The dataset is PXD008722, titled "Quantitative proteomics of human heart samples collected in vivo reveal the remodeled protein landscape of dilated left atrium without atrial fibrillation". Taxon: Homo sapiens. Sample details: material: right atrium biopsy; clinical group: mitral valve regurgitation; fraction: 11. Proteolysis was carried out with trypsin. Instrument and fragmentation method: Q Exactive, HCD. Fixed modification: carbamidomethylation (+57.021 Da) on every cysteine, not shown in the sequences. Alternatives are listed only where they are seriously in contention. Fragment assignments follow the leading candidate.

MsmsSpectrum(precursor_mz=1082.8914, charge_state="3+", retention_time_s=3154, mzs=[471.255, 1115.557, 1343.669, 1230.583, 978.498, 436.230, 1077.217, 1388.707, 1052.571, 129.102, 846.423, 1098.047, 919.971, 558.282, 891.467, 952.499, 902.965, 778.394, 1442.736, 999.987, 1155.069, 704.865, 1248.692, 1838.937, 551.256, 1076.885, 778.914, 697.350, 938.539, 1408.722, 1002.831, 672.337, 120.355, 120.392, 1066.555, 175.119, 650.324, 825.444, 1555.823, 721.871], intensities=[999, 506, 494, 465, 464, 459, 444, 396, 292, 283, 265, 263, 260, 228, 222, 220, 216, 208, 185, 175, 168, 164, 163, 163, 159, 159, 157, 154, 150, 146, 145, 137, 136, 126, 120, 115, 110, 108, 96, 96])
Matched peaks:
y1 175.12
y3 436.23
y4 551.26
y5 650.32
y7 891.47
y8 978.50
y9 1115.56
y9^2 558.28
y10 1230.58
y11 1343.67
y11^2 672.34
y12 1442.74
y12^2 721.87
y13 1555.82
y16 1838.94
y16^2 919.97
y17^2 999.99
y19^2 1098.05
y20^2 1155.07
y24^2 1388.71
b5 471.26
b7 697.35
b8 825.44
b10 1052.57
b12 1248.69
b13 1408.72
b13^2 704.87
b16^2 846.42
b17^2 902.97
b18^2 952.50
b20^2 1066.56
parent-H2O^3 1076.89
parent-NH3^3 1077.22
Best match: KLGGDPEKINPVCPADLVIDHSIQVDFNR
ID confidence: very high, 99%
PTMs: only the fixed ones | Formula: C142H228N40O45S | Monoisotopic mass: 3245.6503 Da | Error: +0.6 ppm | Matched intensity: 88% | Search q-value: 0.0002 | Protein match: Cytoplasmic aconitate hydratase (ACO1, P21399) | Location: 106-134 | Taxon: Homo sapiens | Order not shown by the fragments: K1-D5, P6-E7, P11-V12, P14-D16, I23-Q24, F27-N28